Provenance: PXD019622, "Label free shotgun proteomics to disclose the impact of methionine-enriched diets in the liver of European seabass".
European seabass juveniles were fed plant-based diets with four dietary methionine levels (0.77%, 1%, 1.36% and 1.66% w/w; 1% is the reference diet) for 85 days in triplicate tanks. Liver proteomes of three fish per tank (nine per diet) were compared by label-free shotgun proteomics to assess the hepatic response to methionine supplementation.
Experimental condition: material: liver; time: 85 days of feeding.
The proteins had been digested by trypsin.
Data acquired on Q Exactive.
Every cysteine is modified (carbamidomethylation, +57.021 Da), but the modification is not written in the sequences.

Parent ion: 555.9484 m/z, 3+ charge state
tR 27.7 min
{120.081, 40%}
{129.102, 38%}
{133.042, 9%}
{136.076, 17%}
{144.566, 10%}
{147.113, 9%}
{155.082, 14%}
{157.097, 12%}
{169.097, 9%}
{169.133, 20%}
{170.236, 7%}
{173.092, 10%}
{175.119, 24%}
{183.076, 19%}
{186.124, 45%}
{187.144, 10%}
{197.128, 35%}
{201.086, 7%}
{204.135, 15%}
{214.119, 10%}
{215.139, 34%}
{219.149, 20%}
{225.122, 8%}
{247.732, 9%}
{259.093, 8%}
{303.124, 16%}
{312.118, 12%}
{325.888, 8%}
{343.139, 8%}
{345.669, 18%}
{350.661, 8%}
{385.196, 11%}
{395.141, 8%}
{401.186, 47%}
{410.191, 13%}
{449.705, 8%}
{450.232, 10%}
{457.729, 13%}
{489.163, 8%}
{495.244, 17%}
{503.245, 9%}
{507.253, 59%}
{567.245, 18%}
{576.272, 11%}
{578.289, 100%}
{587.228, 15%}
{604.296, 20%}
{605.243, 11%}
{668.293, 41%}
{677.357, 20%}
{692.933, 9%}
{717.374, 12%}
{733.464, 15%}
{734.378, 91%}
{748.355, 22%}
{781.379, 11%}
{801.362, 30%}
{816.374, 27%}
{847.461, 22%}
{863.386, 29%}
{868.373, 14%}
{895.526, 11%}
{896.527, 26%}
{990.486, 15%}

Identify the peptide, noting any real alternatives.
HADHGSLTLGVAGTSSR
Confidence: 99%

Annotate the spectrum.
* 578.29 = y6
* 734.38 = y8
* 507.25 = y5
* 401.19 = b8-H2O++
* 801.36 = b8-H2O
* 175.12 = y1
* 847.46 = y9
* 677.36 = y7
* 495.24 = b10++
* 303.12 = b6++
* 587.23 = b6-H2O
* 457.73 = b9-H2O++
* 410.19 = b8++
* 605.24 = b6
* 450.23 = y4
* 350.66 = b7-H2O++

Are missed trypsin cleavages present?
Missed cleavages: none.

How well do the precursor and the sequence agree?
Theoretical m/z = 555.9483, thus error = +0.2 ppm.

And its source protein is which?
E3 ubiquitin-protein ligase HUWE1 (huwe1, A0A8C4I1S7), residues 2604 to 2620.